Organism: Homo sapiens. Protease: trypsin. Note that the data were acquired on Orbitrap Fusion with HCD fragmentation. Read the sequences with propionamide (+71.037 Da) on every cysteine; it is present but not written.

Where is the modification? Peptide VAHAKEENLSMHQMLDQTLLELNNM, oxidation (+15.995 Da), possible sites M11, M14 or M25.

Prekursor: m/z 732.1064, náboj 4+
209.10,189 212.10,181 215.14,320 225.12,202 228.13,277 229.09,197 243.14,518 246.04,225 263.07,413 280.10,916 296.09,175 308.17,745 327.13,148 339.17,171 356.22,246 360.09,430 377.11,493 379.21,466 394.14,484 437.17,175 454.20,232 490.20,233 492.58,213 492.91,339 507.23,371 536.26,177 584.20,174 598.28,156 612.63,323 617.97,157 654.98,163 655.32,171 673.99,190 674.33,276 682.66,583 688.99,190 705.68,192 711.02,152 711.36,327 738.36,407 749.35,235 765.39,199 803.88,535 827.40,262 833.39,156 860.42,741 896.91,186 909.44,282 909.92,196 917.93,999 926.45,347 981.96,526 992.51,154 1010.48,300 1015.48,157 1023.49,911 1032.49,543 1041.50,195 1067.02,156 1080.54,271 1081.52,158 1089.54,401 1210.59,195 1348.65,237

The modification is located at M25, i.e. VAHAKEENLSMHQMLDQTLLELNNM[Oxidation]. The site that agrees with y2 at 280.10, b15 2+ at 860.42 and b16 2+ at 917.93 is M25 and not M14. The signal assigned to y2 at 280.10, b15 2+ at 860.42 and b16 2+ at 917.93 is compatible with M25 and not with M11.

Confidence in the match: 99%
Annotated peaks: 209.10 internal AH, 215.14 internal TL, 225.12 internal LE-H2O, 228.13 internal NL, 229.09 internal NN, 243.14 internal LE, 263.07 y2-NH3, 280.10 y2, 308.17 b3, 356.22 internal LLE, 377.11 y3-NH3, 379.21 b4, 394.14 y3, 490.20 y4-NH3, 492.58 b13 3+, 492.91 b13 3+ M+1, 507.23 y4, 536.26 b14 3+, 654.98 b17 3+, 674.33 b12 2+, 738.36 b13 2+, 749.35 y6, 765.39 b7, 803.88 b14 2+, 860.42 b15 2+, 909.44 b16-NH3 2+, 917.93 b16 2+, 981.96 b17 2+, 992.51 b9, 1015.48 y17-NH3 2+, 1023.49 b18-H2O 2+, 1032.49 b18 2+, 1210.59 b11